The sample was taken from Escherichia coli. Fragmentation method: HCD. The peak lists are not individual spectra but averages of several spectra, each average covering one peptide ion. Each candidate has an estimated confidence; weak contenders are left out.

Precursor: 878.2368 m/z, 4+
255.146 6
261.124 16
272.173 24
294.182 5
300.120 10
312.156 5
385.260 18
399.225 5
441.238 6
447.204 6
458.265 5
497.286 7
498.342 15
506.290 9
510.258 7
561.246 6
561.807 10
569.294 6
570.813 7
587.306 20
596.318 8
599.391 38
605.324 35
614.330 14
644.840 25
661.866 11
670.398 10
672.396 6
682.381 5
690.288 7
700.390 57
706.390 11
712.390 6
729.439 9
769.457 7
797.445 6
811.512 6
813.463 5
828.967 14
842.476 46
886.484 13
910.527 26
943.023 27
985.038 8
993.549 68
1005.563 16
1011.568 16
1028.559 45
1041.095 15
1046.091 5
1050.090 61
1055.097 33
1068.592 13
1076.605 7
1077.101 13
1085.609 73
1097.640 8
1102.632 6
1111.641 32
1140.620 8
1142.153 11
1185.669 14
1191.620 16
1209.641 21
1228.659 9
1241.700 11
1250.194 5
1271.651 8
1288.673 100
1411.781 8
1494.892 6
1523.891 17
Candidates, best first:
1. LSEKELPLTESLALTIDRVIPYWNETILPR (confidence 99%)
Modified residues: none
Formula: C161H261N39O48
Theoretical neutral mass: 3508.9181 Da
Protein's organism: Escherichia coli
Residues whose order the peaks leave open: L1-K4, N24-E25, P29-R30
Interpreted peaks:
272.173: y2
385.260: y3
498.342: y4
599.391: y5
842.476: y7
1028.559: y8
1191.620: y9
596.318: y9++
1288.673: y10
644.840: y10++
828.967: y13++
886.484: y14++
943.023: y15++
993.549: y16++
1050.090: y17++
1085.609: y18++
1142.153: y19++
1185.669: y20++
1250.194: y21++
458.265: b4
587.306: b5
700.390: b6
797.445: b7
399.225: b7++
910.527: b8
1011.568: b9
506.290: b9++
1140.620: b10
570.813: b10++
614.330: b11++
1411.781: b13
706.390: b13++
813.463: b15++
1005.563: b18++
1055.097: b19++
1111.641: b20++
1241.700: b22++
255.146: y2-NH3
1271.651: y10-NH3
985.038: y16-NH3++
1076.605: y18-H2O++
1077.101: y18-NH3++
312.156: b3-H2O
441.238: b4-NH3
569.294: b5-H2O
682.381: b6-H2O
497.286: b9-H2O++
561.807: b10-H2O++
1209.641: b11-H2O
605.324: b11-H2O++
661.866: b12-H2O++
1046.091: b19-H2O++
1102.632: b20-H2O++
672.396: a6
769.457: a7
261.124: int. PY
447.204: int. PYW
561.246: int. PYWN
690.288: int. PYWNE